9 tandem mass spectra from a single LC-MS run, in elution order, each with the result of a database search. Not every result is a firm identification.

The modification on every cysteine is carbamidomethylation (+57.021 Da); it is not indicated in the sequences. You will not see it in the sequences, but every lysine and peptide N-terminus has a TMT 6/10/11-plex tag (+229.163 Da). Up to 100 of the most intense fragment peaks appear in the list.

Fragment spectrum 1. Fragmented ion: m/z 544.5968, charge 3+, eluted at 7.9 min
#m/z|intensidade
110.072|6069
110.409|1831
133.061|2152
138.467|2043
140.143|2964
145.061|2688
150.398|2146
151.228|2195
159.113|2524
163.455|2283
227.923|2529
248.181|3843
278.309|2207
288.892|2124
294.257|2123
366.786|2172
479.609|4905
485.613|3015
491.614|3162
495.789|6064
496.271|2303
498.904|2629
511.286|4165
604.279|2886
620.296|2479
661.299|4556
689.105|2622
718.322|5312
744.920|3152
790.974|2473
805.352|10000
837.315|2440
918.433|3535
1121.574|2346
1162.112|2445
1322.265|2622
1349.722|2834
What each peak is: -
What it could be: no peptide assigned
Precursor neutral mass: 1630.769 Da

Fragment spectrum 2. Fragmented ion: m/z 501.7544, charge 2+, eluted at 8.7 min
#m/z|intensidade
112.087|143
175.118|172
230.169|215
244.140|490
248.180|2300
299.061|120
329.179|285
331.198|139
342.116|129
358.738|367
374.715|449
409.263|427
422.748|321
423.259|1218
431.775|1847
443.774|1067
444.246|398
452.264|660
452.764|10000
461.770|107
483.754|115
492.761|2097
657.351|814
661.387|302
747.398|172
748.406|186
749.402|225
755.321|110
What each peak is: -
What it could be: none found
Precursor neutral mass: 1001.494 Da

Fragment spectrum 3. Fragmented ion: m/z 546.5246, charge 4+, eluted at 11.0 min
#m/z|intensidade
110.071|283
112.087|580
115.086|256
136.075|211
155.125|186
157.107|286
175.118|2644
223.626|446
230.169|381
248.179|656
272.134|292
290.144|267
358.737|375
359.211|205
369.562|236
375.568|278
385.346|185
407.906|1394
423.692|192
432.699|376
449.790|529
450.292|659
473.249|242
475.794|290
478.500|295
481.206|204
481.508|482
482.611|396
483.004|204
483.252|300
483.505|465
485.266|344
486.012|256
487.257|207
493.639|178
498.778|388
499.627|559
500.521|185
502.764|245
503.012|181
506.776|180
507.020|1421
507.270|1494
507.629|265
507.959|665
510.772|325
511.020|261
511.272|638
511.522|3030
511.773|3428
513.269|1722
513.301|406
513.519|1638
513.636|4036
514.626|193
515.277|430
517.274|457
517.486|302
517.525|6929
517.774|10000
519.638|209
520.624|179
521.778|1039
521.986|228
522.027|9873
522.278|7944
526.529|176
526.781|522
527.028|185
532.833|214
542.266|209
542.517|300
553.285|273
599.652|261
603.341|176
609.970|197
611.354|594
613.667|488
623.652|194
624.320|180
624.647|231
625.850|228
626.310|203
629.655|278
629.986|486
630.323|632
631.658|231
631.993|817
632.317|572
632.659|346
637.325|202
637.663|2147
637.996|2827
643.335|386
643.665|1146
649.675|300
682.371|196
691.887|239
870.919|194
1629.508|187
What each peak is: 175.118 y1, 290.144 y2, 223.626 y3²⁺, 632.317 y5, 359.211 b1, 358.737 b2²⁺, 475.794 b4²⁺, 369.562 b5³⁺, 611.354 b6²⁺, 407.906 b6³⁺, 157.107 y1-H2O, 272.134 y2-H2O, 432.699 y7-H3PO4²⁺, 522.027 prec-H3PO4⁴⁺, 542.266 prec-NH3⁴⁺, 110.071 imm H, 112.087 imm R-NH3, 136.075 imm Y, 230.169 intact tag, 522.278 prec-H3PO4⁴⁺+i, 542.517 prec-NH3⁴⁺+i
What it could be:
1. EKPHRDYS[Phospho]ADRDR (moderate)
2. EKPHRDY[Phospho]SADRDR (very low)
Positional isomers that this scan does not fully resolve.
Precursor neutral mass: 2182.069 Da

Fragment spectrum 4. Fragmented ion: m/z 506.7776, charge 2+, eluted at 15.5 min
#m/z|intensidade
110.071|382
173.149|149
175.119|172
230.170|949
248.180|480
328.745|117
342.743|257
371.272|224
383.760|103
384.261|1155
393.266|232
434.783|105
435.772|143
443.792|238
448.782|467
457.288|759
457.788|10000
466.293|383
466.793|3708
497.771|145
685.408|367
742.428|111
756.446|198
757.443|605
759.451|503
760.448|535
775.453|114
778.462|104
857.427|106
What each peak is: -
What it could be: no confident match
Precursor neutral mass: 1011.541 Da

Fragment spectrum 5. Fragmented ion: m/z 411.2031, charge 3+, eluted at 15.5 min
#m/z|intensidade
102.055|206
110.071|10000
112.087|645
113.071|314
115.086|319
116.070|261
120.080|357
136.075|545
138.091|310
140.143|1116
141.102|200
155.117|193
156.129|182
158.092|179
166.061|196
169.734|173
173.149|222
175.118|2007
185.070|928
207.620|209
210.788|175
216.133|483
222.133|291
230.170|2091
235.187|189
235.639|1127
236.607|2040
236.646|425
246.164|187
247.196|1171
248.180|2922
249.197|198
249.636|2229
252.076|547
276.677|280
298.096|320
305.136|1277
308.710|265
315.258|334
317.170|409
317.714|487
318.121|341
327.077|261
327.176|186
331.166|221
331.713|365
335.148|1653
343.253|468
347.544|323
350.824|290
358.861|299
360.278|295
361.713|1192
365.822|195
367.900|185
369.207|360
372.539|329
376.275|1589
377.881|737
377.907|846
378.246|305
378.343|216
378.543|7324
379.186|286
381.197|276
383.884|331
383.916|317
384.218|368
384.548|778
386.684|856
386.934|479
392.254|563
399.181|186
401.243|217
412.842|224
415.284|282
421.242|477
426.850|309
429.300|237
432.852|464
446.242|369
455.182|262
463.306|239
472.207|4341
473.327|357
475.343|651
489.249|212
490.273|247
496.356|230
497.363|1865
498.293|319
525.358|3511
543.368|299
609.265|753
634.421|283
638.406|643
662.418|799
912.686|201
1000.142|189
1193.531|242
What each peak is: 175.118 y1, 335.148 y2, 472.207 y3, 236.607 y3²⁺, 609.265 y4, 305.136 y4²⁺, 343.253 b1, 158.092 y1-NH3, 318.121 y2-NH3, 455.182 y3-NH3, 525.358 b3-H3PO4, 662.418 b4-H3PO4, 331.713 b4-H3PO4²⁺, 315.258 a1, 378.543 prec-H3PO4³⁺, 298.096 internal HC, 110.071 imm H, 112.087 imm R-NH3, 230.170 intact tag
What it could be:
1. LS[Phospho]IHHCR (moderate)
Precursor neutral mass: 1230.587 Da

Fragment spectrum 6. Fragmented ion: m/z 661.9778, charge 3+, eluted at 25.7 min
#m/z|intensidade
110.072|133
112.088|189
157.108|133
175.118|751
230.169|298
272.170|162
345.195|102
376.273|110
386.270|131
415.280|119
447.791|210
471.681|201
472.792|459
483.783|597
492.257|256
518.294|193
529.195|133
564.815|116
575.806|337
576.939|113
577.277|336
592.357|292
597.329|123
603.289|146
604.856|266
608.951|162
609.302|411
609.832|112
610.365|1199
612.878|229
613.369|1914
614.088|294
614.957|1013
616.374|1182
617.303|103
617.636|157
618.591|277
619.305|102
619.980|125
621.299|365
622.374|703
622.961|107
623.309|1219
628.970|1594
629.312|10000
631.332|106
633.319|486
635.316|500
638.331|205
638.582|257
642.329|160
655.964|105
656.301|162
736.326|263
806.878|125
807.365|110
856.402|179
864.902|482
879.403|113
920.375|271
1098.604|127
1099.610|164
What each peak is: -
What it could be: none found
Precursor neutral mass: 1982.912 Da

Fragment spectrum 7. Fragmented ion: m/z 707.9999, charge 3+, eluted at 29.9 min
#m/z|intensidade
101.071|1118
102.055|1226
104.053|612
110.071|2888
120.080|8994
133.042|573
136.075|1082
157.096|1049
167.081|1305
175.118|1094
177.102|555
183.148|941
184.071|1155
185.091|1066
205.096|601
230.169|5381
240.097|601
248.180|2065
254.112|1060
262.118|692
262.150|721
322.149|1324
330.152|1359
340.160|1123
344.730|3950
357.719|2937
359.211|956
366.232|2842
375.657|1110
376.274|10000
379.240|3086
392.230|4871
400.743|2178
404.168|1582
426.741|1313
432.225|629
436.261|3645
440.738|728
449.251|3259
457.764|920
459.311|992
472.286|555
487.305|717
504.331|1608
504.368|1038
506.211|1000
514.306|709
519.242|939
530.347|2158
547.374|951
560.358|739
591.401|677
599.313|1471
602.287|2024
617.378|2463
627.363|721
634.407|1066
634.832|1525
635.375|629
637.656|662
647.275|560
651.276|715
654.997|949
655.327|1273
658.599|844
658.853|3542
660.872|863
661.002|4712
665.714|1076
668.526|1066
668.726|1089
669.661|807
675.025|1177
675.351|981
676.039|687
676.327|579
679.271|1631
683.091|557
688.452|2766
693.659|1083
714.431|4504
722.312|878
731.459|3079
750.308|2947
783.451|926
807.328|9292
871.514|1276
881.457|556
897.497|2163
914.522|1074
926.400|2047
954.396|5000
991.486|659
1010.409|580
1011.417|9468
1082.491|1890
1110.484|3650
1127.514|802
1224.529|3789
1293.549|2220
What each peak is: -
What it could be: unassigned
Precursor neutral mass: 2120.978 Da

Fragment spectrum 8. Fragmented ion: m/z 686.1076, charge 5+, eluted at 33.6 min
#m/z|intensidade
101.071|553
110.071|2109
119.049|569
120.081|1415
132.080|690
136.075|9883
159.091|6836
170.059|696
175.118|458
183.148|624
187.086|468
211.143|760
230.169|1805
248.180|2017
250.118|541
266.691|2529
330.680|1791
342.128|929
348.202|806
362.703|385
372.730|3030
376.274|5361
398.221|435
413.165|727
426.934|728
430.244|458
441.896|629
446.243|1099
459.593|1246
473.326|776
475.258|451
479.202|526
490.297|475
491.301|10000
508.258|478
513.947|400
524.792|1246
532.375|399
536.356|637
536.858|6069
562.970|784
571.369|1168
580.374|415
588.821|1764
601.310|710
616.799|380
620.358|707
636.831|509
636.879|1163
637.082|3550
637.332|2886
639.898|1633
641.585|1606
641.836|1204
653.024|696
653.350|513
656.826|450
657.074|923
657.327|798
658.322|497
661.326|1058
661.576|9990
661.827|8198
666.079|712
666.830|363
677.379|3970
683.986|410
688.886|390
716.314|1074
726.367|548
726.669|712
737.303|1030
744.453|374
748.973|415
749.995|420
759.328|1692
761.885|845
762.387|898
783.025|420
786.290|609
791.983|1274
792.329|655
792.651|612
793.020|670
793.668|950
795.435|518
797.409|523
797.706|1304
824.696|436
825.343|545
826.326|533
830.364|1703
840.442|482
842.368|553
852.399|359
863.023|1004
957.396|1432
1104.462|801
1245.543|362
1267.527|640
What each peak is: -
What it could be: unknown
Precursor neutral mass: 3425.502 Da

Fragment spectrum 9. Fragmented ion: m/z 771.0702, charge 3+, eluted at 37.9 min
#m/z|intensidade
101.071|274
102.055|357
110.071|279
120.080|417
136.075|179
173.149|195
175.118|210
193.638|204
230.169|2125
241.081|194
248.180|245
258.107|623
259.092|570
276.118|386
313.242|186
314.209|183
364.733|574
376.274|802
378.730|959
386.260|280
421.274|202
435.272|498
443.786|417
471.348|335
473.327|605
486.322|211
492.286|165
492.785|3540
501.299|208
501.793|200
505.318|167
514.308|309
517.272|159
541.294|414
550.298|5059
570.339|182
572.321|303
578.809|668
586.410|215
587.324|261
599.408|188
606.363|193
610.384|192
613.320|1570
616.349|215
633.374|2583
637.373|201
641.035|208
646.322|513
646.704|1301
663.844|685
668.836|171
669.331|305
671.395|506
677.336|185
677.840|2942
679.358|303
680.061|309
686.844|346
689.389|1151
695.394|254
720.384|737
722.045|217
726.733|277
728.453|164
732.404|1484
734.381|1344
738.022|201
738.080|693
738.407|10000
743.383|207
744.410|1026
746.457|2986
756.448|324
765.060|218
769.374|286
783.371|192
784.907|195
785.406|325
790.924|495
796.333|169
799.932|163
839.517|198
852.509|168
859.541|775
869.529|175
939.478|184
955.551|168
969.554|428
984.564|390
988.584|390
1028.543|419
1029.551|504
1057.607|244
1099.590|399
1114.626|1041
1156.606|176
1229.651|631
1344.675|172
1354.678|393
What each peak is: 175.118 y1, 859.541 y5, 988.584 y6, 1099.590 b9, 1156.606 b10, 1057.607 y7-H3PO4, 1114.626 y8-H3PO4, 1354.678 b12-H3PO4, 738.407 prec-H3PO4³⁺, 765.060 prec-H2O³⁺, 258.107 internal AEG, 101.071 imm Q, 102.055 imm E, 230.169 intact tag
What it could be:
1. GLINSAEGQGS[Phospho]ENGRKR (low)
Precursor neutral mass: 2310.189 Da

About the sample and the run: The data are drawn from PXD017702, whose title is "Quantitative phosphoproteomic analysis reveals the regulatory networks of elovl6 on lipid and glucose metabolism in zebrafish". Species: Danio rerio. The study asks how loss of the fatty acid elongase elovl6 rewires lipid and glucose metabolism in zebrafish liver. Livers of wild-type and elovl6 knockout fish (three fish pooled per sample, three samples per genotype) were analysed by transcriptomics, TMT proteomics and TMT phosphoproteomics. These runs are high-pH fractions of one TMT-labelled, phosphopeptide-enriched pool holding both genotypes. Proteolysis: trypsin. The fragmentation method was HCD, and the measurements were made on Q Exactive Plus.